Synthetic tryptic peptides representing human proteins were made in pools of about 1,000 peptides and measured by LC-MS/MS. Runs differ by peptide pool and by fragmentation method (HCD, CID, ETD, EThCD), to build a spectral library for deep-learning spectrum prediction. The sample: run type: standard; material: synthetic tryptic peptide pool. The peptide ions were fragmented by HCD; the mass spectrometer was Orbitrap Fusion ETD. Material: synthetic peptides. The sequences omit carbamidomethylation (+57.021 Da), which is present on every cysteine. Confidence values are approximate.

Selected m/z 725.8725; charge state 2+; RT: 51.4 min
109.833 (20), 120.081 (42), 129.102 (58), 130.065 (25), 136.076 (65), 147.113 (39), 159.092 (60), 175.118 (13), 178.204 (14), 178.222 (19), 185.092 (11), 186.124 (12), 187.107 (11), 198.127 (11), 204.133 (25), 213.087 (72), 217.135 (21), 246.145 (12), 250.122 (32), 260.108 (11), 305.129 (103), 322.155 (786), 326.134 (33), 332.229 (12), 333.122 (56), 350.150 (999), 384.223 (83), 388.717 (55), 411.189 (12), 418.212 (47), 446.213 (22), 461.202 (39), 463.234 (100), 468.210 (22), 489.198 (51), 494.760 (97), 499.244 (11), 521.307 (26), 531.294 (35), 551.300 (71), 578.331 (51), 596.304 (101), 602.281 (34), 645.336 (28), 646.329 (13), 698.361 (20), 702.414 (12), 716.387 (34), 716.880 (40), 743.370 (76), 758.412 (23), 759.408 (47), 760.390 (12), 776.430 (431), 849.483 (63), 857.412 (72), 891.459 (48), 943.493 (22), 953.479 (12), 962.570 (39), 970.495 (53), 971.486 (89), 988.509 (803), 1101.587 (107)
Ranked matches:
- WYIPDPTGKFNL	firm, 99%
Formula: C71H99N15O18; Cleavages seen: 7 of 11; Observed mass: 1449.730 Da; Cleavage: one end was not made by the enzyme; Stretches of unproven order: W1-Y2, P6-T7, K9-F10, N11-L12
Fragment matches: {"immonium F": 120.081, "immonium Y": 136.076, "immonium W": 159.092, "internal-PD-CO": 185.092, "internal-GK": 186.124, "internal-PD": 213.087, "y2": 246.145, "a2": 322.155, "b2": 350.150, "internal-PTGK": 384.223, "y7^2+": 388.717, "internal-PDPT": 411.189, "b3": 463.234, "internal-PDPTG": 468.210, "y9^2+": 494.760, "y4": 521.307, "internal-PTGKF": 531.294, "y10^2+": 551.300, "y5": 578.331, "internal-PDPTGK": 596.304, "internal-PTGKFN": 645.336, "internal-PTGKFN M+1": 646.329, "y7-H2O": 758.412, "y7-NH3": 759.408, "y7": 776.430, "y8": 891.459, "y9-H2O": 970.495, "y9-NH3": 971.486, "y9": 988.509, "y10": 1101.587}